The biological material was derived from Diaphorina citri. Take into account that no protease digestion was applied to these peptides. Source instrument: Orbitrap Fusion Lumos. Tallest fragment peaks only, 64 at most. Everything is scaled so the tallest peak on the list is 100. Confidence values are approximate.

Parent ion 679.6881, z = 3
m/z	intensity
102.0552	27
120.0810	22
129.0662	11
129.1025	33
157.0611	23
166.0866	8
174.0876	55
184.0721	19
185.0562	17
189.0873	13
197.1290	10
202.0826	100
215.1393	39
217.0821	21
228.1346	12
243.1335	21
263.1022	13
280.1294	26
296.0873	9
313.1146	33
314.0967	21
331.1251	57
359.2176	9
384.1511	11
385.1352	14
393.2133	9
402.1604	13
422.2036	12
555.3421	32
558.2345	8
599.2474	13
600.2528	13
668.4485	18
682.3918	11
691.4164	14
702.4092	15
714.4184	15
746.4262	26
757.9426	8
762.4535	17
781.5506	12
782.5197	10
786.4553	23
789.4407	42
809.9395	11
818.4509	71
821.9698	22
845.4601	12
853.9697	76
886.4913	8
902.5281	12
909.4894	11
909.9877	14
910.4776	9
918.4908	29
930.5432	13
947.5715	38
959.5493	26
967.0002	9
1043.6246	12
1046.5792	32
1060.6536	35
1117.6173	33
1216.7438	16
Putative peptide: NSEAGSGAM(ox)GVLGKAKGLLNF
Probability correct: 99%
Error: +3.1 ppm
Explained intensity: 69%
Protein match: Uncharacterized protein LOC103507921 isoform X2 (LOC103507921, A0A3Q0IVQ9)
Position in protein: 136-156
Species: Diaphorina citri
Neutral mass: 2036.042 Da
Order taken from the database: N1-S2, G5-S6, G7-A8, G10-V11, G13-K14, K16-L18
Fragment assignments:
  102.0552 immonium E
  120.0810 immonium F
  129.0662 int. AG
  166.0866 y1
  174.0876 a2
  184.0721 b2-H2O
  185.0562 b2-NH3
  189.0873 int. SE-CO
  202.0826 b2
  217.0821 int. SE
  228.1346 int. LN
  263.1022 y2-NH3
  280.1294 y2
  313.1146 b3-H2O
  314.0967 b3-NH3
  331.1251 b3
  384.1511 b4-H2O
  385.1352 b4-NH3
  393.2133 y3
  402.1604 b4
  682.3918 y13++
  691.4164 y6
  714.4184 y15-CH4SO++
  746.4262 y15++
  762.4535 y7
  786.4553 y17-CH4SO++
  809.9395 y17-NH3++
  818.4509 y17++
  821.9698 y18-CH4SO++
  845.4601 y18-NH3++
  853.9697 y18++
  886.4913 y19-CH4SO++
  909.4894 y19-H2O++
  909.9877 y19-H2O++ isotope
  918.4908 y19++
  930.5432 y9-NH3
  947.5715 y9
  1043.6246 y10-NH3
  1060.6536 y10
  1216.7438 y12